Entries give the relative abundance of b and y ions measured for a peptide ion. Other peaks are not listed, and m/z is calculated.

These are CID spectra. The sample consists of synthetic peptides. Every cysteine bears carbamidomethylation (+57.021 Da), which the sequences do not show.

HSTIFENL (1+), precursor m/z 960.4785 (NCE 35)
Mz 375.187 Int 0.020 [y3]
Mz 439.230 Int 0.200 [b4]
Mz 522.256 Int 0.100 [y4]
Mz 586.298 Int 0.390 [b5]
Mz 635.340 Int 0.060 [y5]
Mz 715.341 Int 1.000 [b6]
Mz 736.388 Int 0.150 [y6]
Mz 823.420 Int 0.060 [y7]
Mz 829.384 Int 0.810 [b7]

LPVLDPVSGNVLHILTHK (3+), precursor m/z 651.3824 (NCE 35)
Mz 211.144 Int 0.056 [b2]
Mz 310.213 Int 0.148 [b3]
Mz 374.727 Int 0.037 [y6++]
Mz 385.219 Int 0.037 [y3]
Mz 423.297 Int 0.074 [b4]
Mz 431.269 Int 0.019 [y7++]
Mz 480.803 Int 0.019 [y8++]
Mz 498.303 Int 0.037 [y4]
Mz 538.324 Int 0.315 [b5]
Mz 566.335 Int 0.037 [y10++]
Mz 609.851 Int 0.056 [y11++]
Mz 611.388 Int 0.074 [y5]
Mz 635.376 Int 0.037 [b6]
Mz 671.380 Int 0.093 [b13++]
Mz 707.912 Int 0.648 [y13++]
Mz 727.922 Int 0.074 [b14++]
Mz 734.445 Int 0.037 [b7]
Mz 748.446 Int 0.111 [y6]
Mz 765.425 Int 0.796 [y14++]
Mz 784.464 Int 0.037 [b15++]
Mz 821.967 Int 1.000 [y15++]
Mz 861.531 Int 0.074 [y7]
Mz 871.502 Int 0.870 [y16++]
Mz 903.517 Int 0.093 [b17++]
Mz 920.028 Int 0.204 [y17++]
Mz 992.541 Int 0.037 [b10]
Mz 1091.609 Int 0.037 [b11]
Mz 1131.663 Int 0.019 [y10]
Mz 1218.695 Int 0.019 [y11]

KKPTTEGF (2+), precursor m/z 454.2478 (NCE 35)
Mz 166.086 Int 0.170 [y1]
Mz 223.108 Int 0.180 [y2]
Mz 343.198 Int 0.060 [b6++]
Mz 352.150 Int 0.030 [y3]
Mz 354.250 Int 0.030 [b3]
Mz 371.708 Int 0.100 [b7++]
Mz 390.200 Int 0.010 [y7++]
Mz 556.345 Int 0.080 [b5]
Mz 651.298 Int 0.160 [y6]
Mz 685.388 Int 0.160 [b6]
Mz 742.409 Int 0.070 [b7]
Mz 779.393 Int 1.000 [y7]

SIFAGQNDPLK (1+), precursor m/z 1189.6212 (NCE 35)
Mz 348.192 Int 0.040 [b3]
Mz 357.250 Int 0.370 [y3]
Mz 419.229 Int 0.080 [b4]
Mz 472.277 Int 0.150 [y4]
Mz 476.250 Int 0.030 [b5]
Mz 586.320 Int 0.380 [y5]
Mz 604.309 Int 0.100 [b6]
Mz 714.378 Int 0.090 [y6]
Mz 718.352 Int 0.080 [b7]
Mz 771.400 Int 0.770 [y7]
Mz 833.379 Int 0.720 [b8]
Mz 842.437 Int 0.490 [y8]
Mz 930.432 Int 0.020 [b9]
Mz 989.505 Int 1.000 [y9]
Mz 1043.516 Int 0.230 [b10]
Mz 1102.589 Int 0.030 [y10]